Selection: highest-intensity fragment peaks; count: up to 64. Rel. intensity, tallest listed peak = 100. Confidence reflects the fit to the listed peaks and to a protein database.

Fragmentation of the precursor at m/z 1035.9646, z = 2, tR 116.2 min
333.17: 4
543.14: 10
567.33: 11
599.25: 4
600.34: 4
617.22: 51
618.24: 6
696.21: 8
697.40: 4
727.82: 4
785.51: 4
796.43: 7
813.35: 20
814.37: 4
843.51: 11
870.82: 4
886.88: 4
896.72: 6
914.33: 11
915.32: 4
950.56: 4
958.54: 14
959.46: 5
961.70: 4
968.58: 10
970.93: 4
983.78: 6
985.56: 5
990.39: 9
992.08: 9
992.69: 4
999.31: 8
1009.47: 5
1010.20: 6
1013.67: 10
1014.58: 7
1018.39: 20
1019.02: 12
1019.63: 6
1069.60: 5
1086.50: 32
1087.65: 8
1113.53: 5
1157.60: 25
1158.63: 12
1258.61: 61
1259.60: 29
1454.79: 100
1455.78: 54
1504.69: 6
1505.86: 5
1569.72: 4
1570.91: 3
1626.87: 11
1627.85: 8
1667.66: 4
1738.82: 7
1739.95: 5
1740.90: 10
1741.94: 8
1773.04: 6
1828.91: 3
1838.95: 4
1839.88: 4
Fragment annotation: 1454.79 = y12; 1258.61 = y10; 1455.78 = y12 isotope; 617.22 = b5; 1086.50 = y8; 1259.60 = y10 isotope; 1157.60 = y9; 813.35 = b7; 958.54 = y7; 1158.63 = y9 isotope; 843.51 = y6; 567.33 = y4; 1626.87 = y14; 914.33 = b8; 1740.90 = y15; 968.58 = b9-NH3; 696.21 = b6-H2O or y5; 1087.65 = y8 isotope; 1627.85 = y14 isotope; 1741.94 = y15 isotope; 1738.82 = b15; 796.43 = b7-NH3; 618.24 = b5 isotope; 1504.69 = b13; 1113.53 = b10; 985.56 = b9; 959.46 = y7 isotope; 1739.95 = b15 isotope; 1069.60 = y8-NH3; 1505.86 = b13 isotope; 814.37 = b7 isotope; 600.34 = b5-NH3; 1667.66 = b14; 915.32 = b8 isotope; 727.82 = y12++; 599.25 = b5-H2O; 333.17 = y2; 1569.72 = y13; 1570.91 = y13 isotope
Interpretation: [Carbamidomethyl]-WSNGDPVTAQDFEYAWK
ID confidence: 70%
Precursor neutral mass: 2069.915 Da

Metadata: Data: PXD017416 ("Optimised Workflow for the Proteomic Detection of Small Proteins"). The origin of the sample is Bacillus subtilis subsp. subtilis str. 168. Experimental condition: strain: 168 trp+; material: cells; extract: trypsin digest; method: LTQ Orbitrap Elite, CID. Digestion enzyme: trypsin. MS/MS fragmentation: CID. MS2 resolution: low (0.5 m/z tolerance).